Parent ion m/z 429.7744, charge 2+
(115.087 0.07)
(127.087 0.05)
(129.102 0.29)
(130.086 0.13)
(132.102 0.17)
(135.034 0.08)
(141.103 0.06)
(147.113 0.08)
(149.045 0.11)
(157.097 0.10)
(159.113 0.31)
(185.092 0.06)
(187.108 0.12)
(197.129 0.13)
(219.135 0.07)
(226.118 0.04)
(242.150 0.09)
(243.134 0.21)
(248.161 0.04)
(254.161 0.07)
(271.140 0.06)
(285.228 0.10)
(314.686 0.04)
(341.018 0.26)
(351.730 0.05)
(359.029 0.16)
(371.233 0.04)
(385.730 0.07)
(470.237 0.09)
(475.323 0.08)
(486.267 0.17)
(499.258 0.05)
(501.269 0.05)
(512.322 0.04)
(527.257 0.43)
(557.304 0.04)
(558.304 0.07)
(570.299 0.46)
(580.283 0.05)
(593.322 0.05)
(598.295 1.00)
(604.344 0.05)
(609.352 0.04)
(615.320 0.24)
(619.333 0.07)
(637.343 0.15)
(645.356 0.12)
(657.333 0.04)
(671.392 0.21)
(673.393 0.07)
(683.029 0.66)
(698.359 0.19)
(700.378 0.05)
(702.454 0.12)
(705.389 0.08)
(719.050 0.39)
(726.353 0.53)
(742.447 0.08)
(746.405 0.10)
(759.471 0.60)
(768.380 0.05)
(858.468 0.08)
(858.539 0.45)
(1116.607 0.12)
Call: VGNIKVTK (confident)
PTMs: none; Chemical formula: C38H71N11O11; Precursor error: +0.9 ppm; Cleavages seen: 7 of 7; Protein: ATP-dependent RNA helicase DDX18 (DDX18, Q9NVP1); Location: 78-85; Protein's organism: Homo sapiens; Precursor neutral mass: 857.534 Da
Marked peaks: 129.102 (a2), 130.086 (y1-NH3), 147.113 (y1), 157.097 (b2), 248.161 (y2), 271.140 (b3), 351.730 (y6++), 371.233 (y7-H2O++), 475.323 (y4), 512.322 (b5), 702.454 (y6), 742.447 (y7-NH3), 759.471 (y7), 858.539 (prec)

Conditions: Taxon: Homo sapiens. Recorded for this sample: material: primary tumor tissue (colon); clinical group: colorectal adenocarcinoma; extract: HLA class I peptides (W6/32 immunoprecipitation). The peptides were not produced by a protease digestion step. The data come from Orbitrap Ascend.